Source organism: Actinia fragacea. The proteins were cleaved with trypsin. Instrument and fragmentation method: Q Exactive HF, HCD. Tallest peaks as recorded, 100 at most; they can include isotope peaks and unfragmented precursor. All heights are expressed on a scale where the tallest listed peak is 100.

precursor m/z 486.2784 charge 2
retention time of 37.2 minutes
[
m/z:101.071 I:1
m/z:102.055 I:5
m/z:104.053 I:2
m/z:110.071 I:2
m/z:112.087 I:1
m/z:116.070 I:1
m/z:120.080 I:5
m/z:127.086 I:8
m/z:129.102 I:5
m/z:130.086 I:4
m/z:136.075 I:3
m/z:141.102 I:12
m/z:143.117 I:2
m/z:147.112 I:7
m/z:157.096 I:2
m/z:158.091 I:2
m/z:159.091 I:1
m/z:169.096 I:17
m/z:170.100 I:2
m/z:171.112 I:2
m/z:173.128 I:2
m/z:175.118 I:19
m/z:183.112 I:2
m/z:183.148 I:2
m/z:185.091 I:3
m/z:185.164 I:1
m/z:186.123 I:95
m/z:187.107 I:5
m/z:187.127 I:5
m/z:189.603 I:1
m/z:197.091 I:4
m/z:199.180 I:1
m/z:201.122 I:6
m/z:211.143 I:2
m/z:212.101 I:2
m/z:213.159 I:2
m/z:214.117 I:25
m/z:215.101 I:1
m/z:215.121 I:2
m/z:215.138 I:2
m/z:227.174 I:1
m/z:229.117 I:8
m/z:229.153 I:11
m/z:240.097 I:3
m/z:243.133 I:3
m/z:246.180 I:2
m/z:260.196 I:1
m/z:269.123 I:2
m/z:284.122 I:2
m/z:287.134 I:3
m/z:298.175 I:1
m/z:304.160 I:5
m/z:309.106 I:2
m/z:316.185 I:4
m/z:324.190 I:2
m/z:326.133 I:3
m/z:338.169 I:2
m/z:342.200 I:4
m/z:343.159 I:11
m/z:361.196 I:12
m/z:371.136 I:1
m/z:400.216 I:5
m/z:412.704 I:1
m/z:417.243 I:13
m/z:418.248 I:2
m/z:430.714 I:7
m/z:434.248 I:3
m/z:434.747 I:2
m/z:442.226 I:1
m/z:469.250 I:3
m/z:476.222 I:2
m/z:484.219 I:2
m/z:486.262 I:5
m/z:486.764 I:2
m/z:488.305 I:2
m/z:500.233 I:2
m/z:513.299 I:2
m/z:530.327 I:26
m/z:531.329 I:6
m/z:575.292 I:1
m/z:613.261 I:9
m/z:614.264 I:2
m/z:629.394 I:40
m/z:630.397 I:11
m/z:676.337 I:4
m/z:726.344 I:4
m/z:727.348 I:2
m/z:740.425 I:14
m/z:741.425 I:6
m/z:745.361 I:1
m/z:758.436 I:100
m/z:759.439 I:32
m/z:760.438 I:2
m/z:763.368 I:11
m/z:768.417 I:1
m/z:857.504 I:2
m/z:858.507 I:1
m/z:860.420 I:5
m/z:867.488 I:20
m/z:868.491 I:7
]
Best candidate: NVEVLLER (99%)
Monoisotopic mass: 970.5447 Da | Precursor error: -2.6 ppm | Matched intensity: 67% | Bond coverage: 7 of 7 | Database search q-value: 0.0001 | From protein: beta-N-acetylhexosaminidase (LOC116300351, A0A6P8IF06) | Protein positions: 289-296 | Observed mass: 970.542 Da | Cleavage: one end was not made by the enzyme
Labelled peaks: 102.055 [imm. E], 112.087 [imm. R-NH3], 158.091 [y1-NH3], 175.118 [y1], 185.164 [internal-VL-CO], 186.123 [a2], 187.127 [a2 M+1], 197.091 [b2-NH3], 199.180 [internal-LL-CO], 201.122 [internal-VE-CO], 213.159 [internal-VL], 214.117 [b2], 215.121 [b2 M+1], 215.138 [internal-LE-CO], 227.174 [internal-LL], 229.117 [internal-VE], 243.133 [internal-LE], 287.134 [y2-NH3], 304.160 [y2], 324.190 [internal-EVL-H2O], 326.133 [b3-NH3], 342.200 [internal-EVL], 343.159 [b3], 400.216 [y3-NH3], 417.243 [y3], 418.248 [y3 M+1], 442.226 [b4], 513.299 [y4-NH3], 530.327 [y4], 531.329 [y4 M+1], 629.394 [y5], 630.397 [y5 M+1], 740.425 [y6-H2O], 741.425 [y6-H2O M+1], 758.436 [y6], 759.439 [y6 M+1], 760.438 [y6 M+2], 857.504 [y7], 858.507 [y7 M+1]